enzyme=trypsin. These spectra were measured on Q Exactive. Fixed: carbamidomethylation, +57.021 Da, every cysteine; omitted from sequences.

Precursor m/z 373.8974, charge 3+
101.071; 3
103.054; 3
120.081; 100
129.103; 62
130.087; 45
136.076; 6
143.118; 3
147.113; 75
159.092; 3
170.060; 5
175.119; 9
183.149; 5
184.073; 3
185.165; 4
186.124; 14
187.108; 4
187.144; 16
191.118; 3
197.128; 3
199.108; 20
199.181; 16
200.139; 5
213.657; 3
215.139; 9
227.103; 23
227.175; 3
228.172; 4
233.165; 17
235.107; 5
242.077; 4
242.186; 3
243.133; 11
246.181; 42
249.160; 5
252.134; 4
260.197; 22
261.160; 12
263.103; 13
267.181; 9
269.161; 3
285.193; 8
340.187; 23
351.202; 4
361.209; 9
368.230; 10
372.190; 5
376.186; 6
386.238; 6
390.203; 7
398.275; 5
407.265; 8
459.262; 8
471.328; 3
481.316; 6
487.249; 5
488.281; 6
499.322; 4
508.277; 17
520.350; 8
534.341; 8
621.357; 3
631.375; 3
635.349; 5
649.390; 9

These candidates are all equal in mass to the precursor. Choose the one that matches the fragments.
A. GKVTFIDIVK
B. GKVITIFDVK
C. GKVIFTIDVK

B = GKVITIFDVK. Matched fragment ions of the b and y series: 5 for A, 9 for B and 6 for C.

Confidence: secure
Labelled peaks:
147.11	y1
246.18	y2
361.21	y3
508.28	y4
621.36	y5
186.12	b2
285.19	b3
398.28	b4
499.32	b5
129.10	y1-H2O
130.09	y1-NH3
228.17	y2-H2O
267.18	b3-H2O
481.32	b5-H2O
471.33	a5
187.14	IT-CO internal
197.13	IT-H2O internal
215.14	IT internal
233.17	IF-CO internal
235.11	FD-CO internal
261.16	IF internal
263.10	FD internal
376.19	IFD internal
120.08	imm(F)